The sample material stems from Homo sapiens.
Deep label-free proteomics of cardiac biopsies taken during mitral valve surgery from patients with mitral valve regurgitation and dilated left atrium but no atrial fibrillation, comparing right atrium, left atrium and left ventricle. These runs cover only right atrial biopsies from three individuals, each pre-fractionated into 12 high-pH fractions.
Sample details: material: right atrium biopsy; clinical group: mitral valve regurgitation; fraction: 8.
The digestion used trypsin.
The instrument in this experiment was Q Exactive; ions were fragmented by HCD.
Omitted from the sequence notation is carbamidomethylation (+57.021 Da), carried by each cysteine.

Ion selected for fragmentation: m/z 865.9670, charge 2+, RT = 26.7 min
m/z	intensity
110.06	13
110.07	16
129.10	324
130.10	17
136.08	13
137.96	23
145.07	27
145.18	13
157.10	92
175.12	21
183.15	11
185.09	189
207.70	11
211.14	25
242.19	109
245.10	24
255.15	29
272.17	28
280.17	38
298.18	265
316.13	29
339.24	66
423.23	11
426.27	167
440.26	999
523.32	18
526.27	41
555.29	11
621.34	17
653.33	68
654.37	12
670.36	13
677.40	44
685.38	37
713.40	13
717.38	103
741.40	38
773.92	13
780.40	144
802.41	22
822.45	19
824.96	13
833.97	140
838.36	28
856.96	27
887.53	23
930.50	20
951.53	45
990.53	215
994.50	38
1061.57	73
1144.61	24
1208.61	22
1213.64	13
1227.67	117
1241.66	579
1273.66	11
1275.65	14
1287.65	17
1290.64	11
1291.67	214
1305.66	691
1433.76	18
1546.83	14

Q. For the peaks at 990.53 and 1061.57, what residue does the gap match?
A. The peaks are 71.04 apart, matching alanine (A) with residue mass 71.04.

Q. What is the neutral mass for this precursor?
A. The neutral mass is 1729.919 Da, from (m/z − 1.00728) × 2.

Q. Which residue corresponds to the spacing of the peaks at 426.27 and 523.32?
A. They sit 97.05 apart, and that matches proline (P) (residue mass 97.05).

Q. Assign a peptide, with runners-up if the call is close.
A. SPLKPM[+15.9949]APIPQDPAPR, 99%

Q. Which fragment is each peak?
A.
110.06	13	?
110.07	16	?
129.10	324	?
130.10	17	?
136.08	13	?
137.96	23	?
145.07	27	?
145.18	13	?
157.10	92	a(2)
175.12	21	y(1)
183.15	11	internal-PL-CO
185.09	189	b(2)
207.70	11	?
211.14	25	internal-PL
242.19	109	internal-LK
245.10	24	internal-PM[+15.9949]
255.15	29	y(2)-NH3
272.17	28	y(2)
280.17	38	b(3)-H2O
298.18	265	b(3)
316.13	29	internal-PM[+15.9949]A
339.24	66	internal-PLK
423.23	11	y(4)-NH3
426.27	167	b(4)
440.26	999	y(4)
523.32	18	b(5)
526.27	41	internal-PM[+15.9949]API
555.29	11	y(5)
621.34	17	y(12)-CH4SO++
653.33	68	y(12)++
654.37	12	internal-PLKPM[+15.9949]A
670.36	13	b(6)
677.40	44	b(7)-CH4SO
685.38	37	y(13)-CH4SO++
713.40	13	a(7)
717.38	103	y(13)++
741.40	38	b(7)
773.92	13	y(14)++
780.40	144	y(7)
802.41	22	?
822.45	19	y(15)++
824.96	13	?
833.97	140	prec-CH4SO++
838.36	28	?
856.96	27	prec-H2O++
887.53	23	b(9)-CH4SO
930.50	20	?
951.53	45	b(9)
990.53	215	y(9)
994.50	38	?
1061.57	73	y(10)
1144.61	24	y(11)-CH4SO
1208.61	22	y(11)
1213.64	13	?
1227.67	117	b(12)-CH4SO
1241.66	579	y(12)-CH4SO
1273.66	11	b(12)-H2O
1275.65	14	?
1287.65	17	y(12)-H2O
1290.64	11	?
1291.67	214	b(12)
1305.66	691	y(12)
1433.76	18	y(13)
1546.83	14	y(14)

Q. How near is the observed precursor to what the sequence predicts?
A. The expected m/z is 865.9665, making the error +0.5 ppm.